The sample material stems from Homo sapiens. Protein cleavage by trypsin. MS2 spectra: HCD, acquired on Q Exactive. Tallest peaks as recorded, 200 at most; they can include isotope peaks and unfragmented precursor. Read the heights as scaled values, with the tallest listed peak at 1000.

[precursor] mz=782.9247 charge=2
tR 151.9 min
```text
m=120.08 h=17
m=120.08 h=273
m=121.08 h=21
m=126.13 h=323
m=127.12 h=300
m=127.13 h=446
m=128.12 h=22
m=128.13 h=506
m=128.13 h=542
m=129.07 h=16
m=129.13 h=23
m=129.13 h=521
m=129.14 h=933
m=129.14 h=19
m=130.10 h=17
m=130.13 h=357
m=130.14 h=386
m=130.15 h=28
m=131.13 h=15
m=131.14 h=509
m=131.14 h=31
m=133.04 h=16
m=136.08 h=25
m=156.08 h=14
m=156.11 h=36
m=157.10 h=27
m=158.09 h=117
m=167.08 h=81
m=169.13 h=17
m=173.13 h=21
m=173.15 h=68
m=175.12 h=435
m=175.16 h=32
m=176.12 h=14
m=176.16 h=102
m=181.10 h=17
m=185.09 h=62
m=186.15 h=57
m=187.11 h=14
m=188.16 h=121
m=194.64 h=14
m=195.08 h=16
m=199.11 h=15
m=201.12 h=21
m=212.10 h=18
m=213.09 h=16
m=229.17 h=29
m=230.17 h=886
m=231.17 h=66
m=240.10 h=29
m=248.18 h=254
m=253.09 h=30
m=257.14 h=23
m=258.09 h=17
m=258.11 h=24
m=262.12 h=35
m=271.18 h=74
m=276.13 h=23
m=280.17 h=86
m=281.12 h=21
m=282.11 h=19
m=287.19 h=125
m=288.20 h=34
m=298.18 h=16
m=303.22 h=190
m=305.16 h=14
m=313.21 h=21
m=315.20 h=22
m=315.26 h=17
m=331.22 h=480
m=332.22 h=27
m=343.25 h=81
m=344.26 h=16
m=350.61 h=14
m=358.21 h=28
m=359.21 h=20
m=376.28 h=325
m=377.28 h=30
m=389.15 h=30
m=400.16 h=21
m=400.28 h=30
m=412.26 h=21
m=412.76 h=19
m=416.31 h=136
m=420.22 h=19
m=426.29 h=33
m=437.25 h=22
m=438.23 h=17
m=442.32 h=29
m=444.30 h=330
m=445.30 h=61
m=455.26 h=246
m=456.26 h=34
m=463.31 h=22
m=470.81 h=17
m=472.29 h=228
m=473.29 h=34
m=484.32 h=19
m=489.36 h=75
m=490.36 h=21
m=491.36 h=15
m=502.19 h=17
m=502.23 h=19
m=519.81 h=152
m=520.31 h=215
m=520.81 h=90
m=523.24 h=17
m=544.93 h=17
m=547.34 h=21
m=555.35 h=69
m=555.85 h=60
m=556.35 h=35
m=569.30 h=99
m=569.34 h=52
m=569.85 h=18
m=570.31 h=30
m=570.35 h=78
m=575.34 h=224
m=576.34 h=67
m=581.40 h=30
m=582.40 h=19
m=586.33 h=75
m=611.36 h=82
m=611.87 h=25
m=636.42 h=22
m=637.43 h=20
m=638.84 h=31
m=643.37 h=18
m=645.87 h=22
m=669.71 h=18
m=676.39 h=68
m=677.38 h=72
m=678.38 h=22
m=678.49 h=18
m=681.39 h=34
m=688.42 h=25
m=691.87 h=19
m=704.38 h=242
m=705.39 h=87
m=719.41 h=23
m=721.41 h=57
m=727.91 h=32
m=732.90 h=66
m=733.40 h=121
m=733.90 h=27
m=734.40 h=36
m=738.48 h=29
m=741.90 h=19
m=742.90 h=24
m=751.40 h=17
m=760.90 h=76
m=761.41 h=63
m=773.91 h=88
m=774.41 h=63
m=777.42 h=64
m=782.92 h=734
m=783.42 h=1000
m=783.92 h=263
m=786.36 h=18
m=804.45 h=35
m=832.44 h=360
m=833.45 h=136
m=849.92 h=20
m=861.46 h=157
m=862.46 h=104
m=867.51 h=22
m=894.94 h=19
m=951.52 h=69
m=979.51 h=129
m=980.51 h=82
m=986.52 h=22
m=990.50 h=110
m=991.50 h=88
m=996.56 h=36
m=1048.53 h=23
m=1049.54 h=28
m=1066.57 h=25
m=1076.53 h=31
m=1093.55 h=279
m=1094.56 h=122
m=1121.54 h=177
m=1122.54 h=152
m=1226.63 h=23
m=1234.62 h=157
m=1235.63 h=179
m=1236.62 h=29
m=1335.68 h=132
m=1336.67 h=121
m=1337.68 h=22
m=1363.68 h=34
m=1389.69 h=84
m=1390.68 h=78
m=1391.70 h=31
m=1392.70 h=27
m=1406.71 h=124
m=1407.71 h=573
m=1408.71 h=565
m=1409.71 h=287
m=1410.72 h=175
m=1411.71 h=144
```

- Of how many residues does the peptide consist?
  Length: 11 residues.

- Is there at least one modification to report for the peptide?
  Yes, it carries a TMT 6/10/11-plex tag on the N-terminus.

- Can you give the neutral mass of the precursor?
  (m/z − 1.00728) × 2 = 1563.835 Da.

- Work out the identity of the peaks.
  175.12 -> y1 +R, 288.20 -> y2 +L, 472.29 -> y4 +PS, 586.33 -> y5 +N, 733.40 -> y6 +F, 861.46 -> y7 +Q, 990.50 -> y8 +E, 1121.54 -> y9 +M, 1234.62 -> y10 +I, 331.22 -> b1 +[+229.1629]-T, 444.30 -> b2 +I, 575.34 -> b3 +M, 704.38 -> b4 +E, 832.44 -> b5 +Q, 979.51 -> b6 +F, 1093.55 -> b7 +N, 158.09 -> y1-NH3, 271.18 -> y2-NH3, 358.21 -> y3-NH3, 455.26 -> y4-NH3, 569.30 -> y5-NH3, 426.29 -> b2-H2O, 1076.53 -> b7-NH3, 303.22 -> a1, 416.31 -> a2, 547.34 -> a3, 676.39 -> a4, 804.45 -> a5, 951.52 -> a6, 773.91 -> prec-H2O(2+), 782.92 -> prec(2+), 157.10 -> internal-PS-CO, 167.08 -> internal-PS-H2O, 173.13 -> internal-SL-CO, 185.09 -> internal-PS, 201.12 -> internal-SL, 212.10 -> internal-NP, 240.10 -> internal-EQ-H2O, 258.11 -> internal-EQ, 262.12 -> internal-FN, 276.13 -> internal-QF, 280.17 -> internal-PSL-H2O, 298.18 -> internal-PSL, 389.15 -> internal-MEQ, 502.23 -> internal-IMEQ, 120.08 -> immonium F, 230.17 -> intact tag, 126.13 -> reporter, 127.12 -> reporter, 127.13 -> reporter, 128.12 -> reporter, 128.13 -> reporter, 128.13 -> reporter, 129.13 -> reporter, 129.13 -> reporter, 129.14 -> reporter, 129.14 -> reporter, 130.13 -> reporter, 130.14 -> reporter, 130.15 -> reporter, 131.13 -> reporter, 131.14 -> reporter, 131.14 -> reporter, 121.08 -> immonium F isotope, 176.12 -> y1 isotope, 231.17 -> intact tag isotope, 332.22 -> b1 isotope, 445.30 -> b2 isotope, 456.26 -> y4-NH3 isotope, 473.29 -> y4 isotope, 570.31 -> y5-NH3 isotope, 576.34 -> b3 isotope, 705.39 -> b4 isotope, 734.40 -> y6 isotope, 774.41 -> prec-H2O(2+) isotope, 783.42 -> prec(2+) isotope, 783.92 -> prec(2+) 2nd isotope, 833.45 -> b5 isotope, 862.46 -> y7 isotope, 980.51 -> b6 isotope, 991.50 -> y8 isotope, 1094.56 -> b7 isotope, 1122.54 -> y9 isotope, 1235.63 -> y10 isotope

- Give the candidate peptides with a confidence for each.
  [+229.1629]-TIMEQFNPSLR
Match confidence: 0.99
Alternatives: none found

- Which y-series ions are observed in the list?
  y1, y2, y4, y5, y6, y7, y8, y9 and y10.